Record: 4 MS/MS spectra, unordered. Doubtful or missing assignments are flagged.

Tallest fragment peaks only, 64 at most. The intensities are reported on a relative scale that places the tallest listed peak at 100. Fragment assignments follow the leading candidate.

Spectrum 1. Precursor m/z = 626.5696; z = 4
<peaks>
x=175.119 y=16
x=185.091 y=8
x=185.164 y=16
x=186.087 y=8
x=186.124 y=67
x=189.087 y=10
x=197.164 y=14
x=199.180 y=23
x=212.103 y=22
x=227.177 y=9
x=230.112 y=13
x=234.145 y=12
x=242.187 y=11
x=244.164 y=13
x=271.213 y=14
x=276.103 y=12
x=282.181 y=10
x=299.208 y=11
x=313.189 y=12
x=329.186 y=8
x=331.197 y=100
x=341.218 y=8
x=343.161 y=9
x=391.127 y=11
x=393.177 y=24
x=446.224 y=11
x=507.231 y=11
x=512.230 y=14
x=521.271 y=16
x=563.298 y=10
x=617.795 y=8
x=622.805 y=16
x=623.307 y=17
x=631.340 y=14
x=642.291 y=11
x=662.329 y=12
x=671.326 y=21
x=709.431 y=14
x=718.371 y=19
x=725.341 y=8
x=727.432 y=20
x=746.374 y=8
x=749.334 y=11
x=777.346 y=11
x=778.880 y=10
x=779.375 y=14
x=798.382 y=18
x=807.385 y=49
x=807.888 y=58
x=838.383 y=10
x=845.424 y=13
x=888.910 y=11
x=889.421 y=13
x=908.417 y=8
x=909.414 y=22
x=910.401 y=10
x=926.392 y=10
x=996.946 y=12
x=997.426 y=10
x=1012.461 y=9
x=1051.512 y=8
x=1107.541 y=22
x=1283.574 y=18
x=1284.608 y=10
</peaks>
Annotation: y2 234.145, y3 331.197, y4 446.224, y6 631.340, y7 718.371, y12 1107.541, y13++ 622.805, y14++ 671.326, y17++ 778.880, y18++ 807.385, y19++ 888.910, y21++ 996.946, b2 299.208, b6 727.432, y3-H2O 313.189, y14-H2O++ 662.329, y18-H2O++ 798.382, b2-NH3 282.181, a2 271.213, internal-GGA 186.087, y13++ M+1 623.307, y17++ M+1 779.375, y18++ M+1 807.888
Best match: K(cam)IIVDTYGGASPHGGGAFSGKDPSK
Conf.: 0.80
Not ruled out: (cam)-KIIVDTYGGASPHGGGAFSGKDPSK - 0.10
The peaks do not settle the modification site.
Protein's organism: Cupriavidus metallidurans

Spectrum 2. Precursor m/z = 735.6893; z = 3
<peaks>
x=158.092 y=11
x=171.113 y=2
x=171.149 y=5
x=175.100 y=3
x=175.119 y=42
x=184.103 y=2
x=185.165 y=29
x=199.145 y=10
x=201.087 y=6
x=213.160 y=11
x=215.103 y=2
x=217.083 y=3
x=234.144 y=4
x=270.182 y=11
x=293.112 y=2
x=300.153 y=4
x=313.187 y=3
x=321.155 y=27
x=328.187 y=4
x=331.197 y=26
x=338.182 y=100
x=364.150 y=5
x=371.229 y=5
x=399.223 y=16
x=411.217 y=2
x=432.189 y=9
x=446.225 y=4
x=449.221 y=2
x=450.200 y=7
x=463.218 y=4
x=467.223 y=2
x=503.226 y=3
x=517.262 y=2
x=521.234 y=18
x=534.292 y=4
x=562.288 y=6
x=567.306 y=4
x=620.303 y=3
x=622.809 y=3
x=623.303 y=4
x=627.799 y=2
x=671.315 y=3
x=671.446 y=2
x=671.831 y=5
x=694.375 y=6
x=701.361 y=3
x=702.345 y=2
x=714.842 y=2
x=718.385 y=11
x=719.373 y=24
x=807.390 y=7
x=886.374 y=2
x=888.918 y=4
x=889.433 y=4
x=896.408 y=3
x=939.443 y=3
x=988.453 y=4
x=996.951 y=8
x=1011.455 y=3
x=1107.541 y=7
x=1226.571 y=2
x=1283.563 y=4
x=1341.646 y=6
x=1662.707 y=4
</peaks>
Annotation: y2 234.144, y3 331.197, y4 446.225, y12 1107.541, y13++ 622.809, y14 1341.646, y15++ 714.842, y18++ 807.390, y19++ 888.918, y20++ 939.443, y21++ 996.951, b2 213.160, b3 328.187, y3-H2O 313.187, y4-NH3++ 215.103, y21-NH3++ 988.453, b4-H2O 411.217, a2 185.165
Best match: IVDTYGGASPHGGGAFSGKDPSK
Conf.: 0.99
Elemental formula: C96H145N27O33
Calculated mass: 2204.0498 Da
Intensity explained: 24%
Protein's organism: Cupriavidus metallidurans

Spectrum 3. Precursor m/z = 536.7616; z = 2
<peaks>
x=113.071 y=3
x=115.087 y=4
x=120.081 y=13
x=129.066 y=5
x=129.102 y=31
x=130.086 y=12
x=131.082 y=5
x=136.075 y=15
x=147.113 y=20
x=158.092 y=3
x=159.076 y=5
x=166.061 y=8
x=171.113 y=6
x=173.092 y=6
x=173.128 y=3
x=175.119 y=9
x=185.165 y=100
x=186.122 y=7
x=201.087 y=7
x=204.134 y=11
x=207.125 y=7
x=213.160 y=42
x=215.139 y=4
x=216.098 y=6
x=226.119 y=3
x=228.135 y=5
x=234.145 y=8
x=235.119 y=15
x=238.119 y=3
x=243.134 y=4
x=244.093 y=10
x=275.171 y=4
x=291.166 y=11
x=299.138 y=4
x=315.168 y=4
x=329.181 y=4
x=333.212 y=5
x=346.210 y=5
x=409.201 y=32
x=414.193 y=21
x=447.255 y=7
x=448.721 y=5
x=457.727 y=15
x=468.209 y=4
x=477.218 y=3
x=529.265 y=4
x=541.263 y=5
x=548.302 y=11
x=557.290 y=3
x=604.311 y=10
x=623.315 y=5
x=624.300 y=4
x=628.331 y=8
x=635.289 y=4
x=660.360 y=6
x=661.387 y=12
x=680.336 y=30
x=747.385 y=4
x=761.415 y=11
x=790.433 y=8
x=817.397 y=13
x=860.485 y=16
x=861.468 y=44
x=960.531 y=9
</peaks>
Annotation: y1 147.113, y2 204.134, y3 291.166, y7 623.315, y8 680.336, y9 817.397, y9++ 409.201, y10++ 457.727, b2 159.076, b8 635.289, y1-H2O 129.102, y1-NH3 130.086, y2-H2O 186.122, y10-H2O++ 448.721, b3-H2O 238.119, a2 131.082, a3 228.135, internal-PHGGGA 477.218, imm F 120.081
Best match: ASPHGGGAFSGK
Conf.: 0.99
Elemental formula: C46H69N15O15
Calculated mass: 1071.5098 Da
Intensity explained: 32%
Protein's organism: Cupriavidus metallidurans

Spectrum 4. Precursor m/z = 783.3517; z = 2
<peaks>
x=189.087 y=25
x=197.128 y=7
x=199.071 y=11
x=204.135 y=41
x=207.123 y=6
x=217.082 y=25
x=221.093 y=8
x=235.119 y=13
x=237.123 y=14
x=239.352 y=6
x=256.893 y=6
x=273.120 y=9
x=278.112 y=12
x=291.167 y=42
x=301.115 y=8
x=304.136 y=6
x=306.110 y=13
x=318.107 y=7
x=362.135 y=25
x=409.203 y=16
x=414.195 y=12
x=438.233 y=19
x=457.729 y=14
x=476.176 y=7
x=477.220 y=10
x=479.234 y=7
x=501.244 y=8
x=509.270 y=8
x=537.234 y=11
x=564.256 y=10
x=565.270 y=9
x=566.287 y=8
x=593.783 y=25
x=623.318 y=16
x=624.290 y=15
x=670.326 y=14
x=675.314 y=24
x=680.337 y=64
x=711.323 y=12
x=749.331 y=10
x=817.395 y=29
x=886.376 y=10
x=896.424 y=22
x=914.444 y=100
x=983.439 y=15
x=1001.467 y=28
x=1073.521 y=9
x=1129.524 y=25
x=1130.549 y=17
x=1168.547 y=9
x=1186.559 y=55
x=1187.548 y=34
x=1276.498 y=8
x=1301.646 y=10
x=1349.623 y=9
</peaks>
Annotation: y2 204.135, y3 291.167, y4 438.233, y5 509.270, y6 566.287, y7 623.318, y8 680.337, y9 817.395, y9++ 409.203, y10 914.444, y10++ 457.729, y11 1001.467, y11++ 501.244, y13 1129.524, y13++ 565.270, y14 1186.559, y14++ 593.783, y15 1349.623, y15++ 675.314, b2 217.082, b9 886.376, y10-H2O 896.424, y14-H2O 1168.547, b2-H2O 199.071, b3-H2O 362.135, b5-H2O 476.176, a2 189.087, internal-PH-CO 207.123, internal-YG 221.093, internal-PH 235.119, internal-GGAS 273.120, internal-YGG 278.112, internal-PHGGGA 477.220
Best match: DTYGGASPHGGGAFSGK
Conf.: 0.99
Elemental formula: C67H96N20O24
Calculated mass: 1564.6906 Da
Intensity explained: 74%
Protein's organism: Cupriavidus metallidurans

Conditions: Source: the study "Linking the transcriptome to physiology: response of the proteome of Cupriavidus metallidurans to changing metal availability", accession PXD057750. Origin (species): Cupriavidus metallidurans CH34. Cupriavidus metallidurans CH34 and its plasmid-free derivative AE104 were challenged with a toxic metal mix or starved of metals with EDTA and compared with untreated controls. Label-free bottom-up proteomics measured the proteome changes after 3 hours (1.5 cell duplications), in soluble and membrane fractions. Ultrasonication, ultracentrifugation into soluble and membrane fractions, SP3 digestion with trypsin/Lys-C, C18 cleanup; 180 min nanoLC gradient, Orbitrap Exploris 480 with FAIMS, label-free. Experimental condition: medium: Tris-buffered mineral salt medium with sodium gluconate. Digest: trypsin. Which instrument and fragmentation? Orbitrap Exploris 480 and HCD.